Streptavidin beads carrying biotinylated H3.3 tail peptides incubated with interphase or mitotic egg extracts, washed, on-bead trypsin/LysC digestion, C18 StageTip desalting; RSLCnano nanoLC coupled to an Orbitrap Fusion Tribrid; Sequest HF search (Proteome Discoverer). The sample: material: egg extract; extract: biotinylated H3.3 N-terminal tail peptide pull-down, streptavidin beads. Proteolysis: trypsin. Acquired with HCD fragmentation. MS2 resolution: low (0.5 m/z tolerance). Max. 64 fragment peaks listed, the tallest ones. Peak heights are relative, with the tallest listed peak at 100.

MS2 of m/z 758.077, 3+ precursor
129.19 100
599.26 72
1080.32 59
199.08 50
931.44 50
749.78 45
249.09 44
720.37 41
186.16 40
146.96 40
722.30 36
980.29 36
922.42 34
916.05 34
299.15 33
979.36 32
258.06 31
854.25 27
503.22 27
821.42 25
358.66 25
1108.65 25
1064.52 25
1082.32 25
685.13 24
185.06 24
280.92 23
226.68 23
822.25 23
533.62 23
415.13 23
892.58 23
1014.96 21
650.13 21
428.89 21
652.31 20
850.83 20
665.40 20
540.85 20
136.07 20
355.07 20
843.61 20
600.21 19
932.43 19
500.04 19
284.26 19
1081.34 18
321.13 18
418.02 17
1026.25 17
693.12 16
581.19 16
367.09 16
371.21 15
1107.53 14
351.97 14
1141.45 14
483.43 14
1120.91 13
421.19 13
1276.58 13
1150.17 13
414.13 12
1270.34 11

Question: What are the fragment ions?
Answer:
146.96	y1
199.08	a2
284.26	b3
418.02	y4
483.43	b10^2
540.85	y11^2
720.37	y7
821.42	y8 or b8
892.58	y9
931.44	y19^2
979.36	y10
1080.32	y11 or y22^2

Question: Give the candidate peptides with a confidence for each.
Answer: LLGKPPSQGSNLTSATTNSVATK
Reliability: 0.99
Not ruled out: none